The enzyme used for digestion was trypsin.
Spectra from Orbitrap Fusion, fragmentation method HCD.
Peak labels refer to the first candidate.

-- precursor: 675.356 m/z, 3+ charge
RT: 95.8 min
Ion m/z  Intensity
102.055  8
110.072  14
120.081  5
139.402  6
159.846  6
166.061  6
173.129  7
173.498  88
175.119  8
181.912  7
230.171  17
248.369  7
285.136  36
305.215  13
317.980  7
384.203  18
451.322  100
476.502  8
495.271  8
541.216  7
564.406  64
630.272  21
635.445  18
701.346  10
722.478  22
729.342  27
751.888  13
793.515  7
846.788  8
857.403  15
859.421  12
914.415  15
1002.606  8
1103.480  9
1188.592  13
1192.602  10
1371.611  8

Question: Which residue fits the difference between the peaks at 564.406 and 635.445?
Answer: The distance between the peaks is 71.039, which fits the residue mass of alanine (A), 71.037.

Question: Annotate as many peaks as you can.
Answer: 451.322 (y1), 564.406 (y2), 635.445 (y3), 722.478 (y4), 793.515 (y5), 285.136 (b2), 384.203 (b3), 630.272 (b5), 729.342 (b6), 857.403 (b7), 914.415 (b8), 1371.611 (b13-H2O), 701.346 (a6), 102.055 (immonium E), 110.072 (immonium H), 120.081 (immonium F), 305.215 (cleaved tag)

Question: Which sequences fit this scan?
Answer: FHVMDVQGSTEASAIK(+304.21), probability 0.99

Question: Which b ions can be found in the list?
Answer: b2, b3, b5, b6, b7 and b8.

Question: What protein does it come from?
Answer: Protein disulfide-isomerase A4 (Pdia4, P08003), residues 364 to 379.

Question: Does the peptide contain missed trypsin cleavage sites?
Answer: None.

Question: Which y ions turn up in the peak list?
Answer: y1, y2, y3, y4 and y5.